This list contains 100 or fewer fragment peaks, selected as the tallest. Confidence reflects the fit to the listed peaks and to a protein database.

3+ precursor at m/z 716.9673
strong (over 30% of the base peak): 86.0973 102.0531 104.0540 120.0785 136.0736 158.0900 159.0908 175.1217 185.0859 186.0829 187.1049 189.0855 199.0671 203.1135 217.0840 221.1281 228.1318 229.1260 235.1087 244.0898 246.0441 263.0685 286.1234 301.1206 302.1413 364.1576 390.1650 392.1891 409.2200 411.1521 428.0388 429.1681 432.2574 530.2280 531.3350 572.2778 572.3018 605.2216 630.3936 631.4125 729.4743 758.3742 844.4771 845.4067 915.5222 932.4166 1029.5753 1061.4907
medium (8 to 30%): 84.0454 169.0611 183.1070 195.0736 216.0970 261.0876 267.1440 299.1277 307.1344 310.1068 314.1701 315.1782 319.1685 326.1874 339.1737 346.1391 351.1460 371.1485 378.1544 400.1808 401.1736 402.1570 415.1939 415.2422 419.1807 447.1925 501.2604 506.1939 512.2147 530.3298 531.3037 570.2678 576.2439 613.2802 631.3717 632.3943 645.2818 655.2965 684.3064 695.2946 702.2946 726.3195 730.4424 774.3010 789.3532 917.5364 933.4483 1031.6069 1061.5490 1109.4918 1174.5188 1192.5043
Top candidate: ETDTFDTFMESSWYYAR (0.90)
Molecular formula: C97H129N21O33S
Intensity explained: 23%
Bond coverage: 7 of 16
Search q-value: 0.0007
Source protein: Leucine--tRNA ligase (leuS, A6T6A3)
Position in protein: 486-502
Organism: Klebsiella pneumoniae
Peak labels:
y1	175.1217
y3	409.2200
y4	572.2778
y5	758.3742
y6	845.4067
y7	932.4166
y9	1192.5043
y1-NH3	158.0900
y2-NH3	229.1260
y3-NH3	392.1891
y9-H2O	1174.5188
b4-H2O	429.1681
a1	102.0531
Imm-E-H2O	84.0454
Imm-M	104.0540
Imm-F	120.0785
Imm-Y	136.0736
Imm-W	159.0908

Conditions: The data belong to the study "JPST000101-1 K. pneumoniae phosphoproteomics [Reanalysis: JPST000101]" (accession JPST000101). In terms of species, the sample is from Klebsiella pneumoniae. Experimental condition: extract: phosphopeptide enrichment. Enzymatic digestion was performed using trypsin. The mass spectrometer was TripleTOF 5600.